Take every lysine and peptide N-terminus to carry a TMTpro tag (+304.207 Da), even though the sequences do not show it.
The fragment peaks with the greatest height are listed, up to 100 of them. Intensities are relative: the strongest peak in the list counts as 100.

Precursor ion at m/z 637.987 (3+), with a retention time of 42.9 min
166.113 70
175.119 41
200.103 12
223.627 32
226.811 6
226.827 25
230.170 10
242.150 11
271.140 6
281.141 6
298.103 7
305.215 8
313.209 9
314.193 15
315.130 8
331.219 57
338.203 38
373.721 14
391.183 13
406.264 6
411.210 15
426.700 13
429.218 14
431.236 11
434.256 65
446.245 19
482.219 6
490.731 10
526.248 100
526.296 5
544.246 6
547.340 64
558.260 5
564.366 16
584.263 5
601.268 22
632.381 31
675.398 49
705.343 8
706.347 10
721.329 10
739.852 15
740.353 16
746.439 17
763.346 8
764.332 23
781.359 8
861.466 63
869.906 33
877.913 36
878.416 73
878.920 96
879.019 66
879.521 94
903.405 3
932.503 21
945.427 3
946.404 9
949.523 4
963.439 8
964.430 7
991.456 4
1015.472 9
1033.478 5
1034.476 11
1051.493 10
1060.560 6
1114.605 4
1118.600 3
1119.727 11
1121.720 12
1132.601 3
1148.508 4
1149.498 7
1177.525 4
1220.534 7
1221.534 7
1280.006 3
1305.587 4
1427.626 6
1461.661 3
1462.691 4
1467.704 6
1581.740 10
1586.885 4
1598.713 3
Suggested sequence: ELQADAQAYGDDRR
Posterior probability: 99%
Mods: only the fixed ones
Calculated mass: 1910.9407 Da
Bond coverage: 12 of 13
Residues whose order the peaks leave open: Y9-G10
Fragment matches:
y9++: 526.248
y2++: 166.113
b1+: 434.256
b2+: 547.340
b5+: 861.466
y2+: 331.219
b3+: 675.398
y1+: 175.119
y3++: 223.627
y6-NH3+: 764.332
y5-NH3+: 601.268
b6+: 932.503
y3+: 446.245
b4+: 746.439
y13++ M+1: 740.353
y2-NH3+: 314.193
y13++: 739.852
y3-NH3+: 429.218
y7++: 426.700
y6++: 391.183
internal QA: 200.103
internal LQ: 242.150
y9+: 1051.493
y8++: 490.731
b12+: 1581.740
y2-H2O+: 313.209
cleaved tag: 305.215
internal QAD: 315.130
y6+: 781.359
y6-H2O+: 763.346
y10-NH3+: 1149.498
y11-NH3+ M+1: 1221.534
y11-NH3+: 1220.534
y8-NH3++: 482.219
internal AQA: 271.140
a1+: 406.264
b7+: 1060.560
y4++: 281.141
y4-NH3+: 544.246
y9-H2O+: 1033.478
y10-H2O+: 1148.508
y13-NH3+: 1461.661

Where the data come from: The digest was prepared with trypsin. Instrument = Orbitrap Fusion Lumos.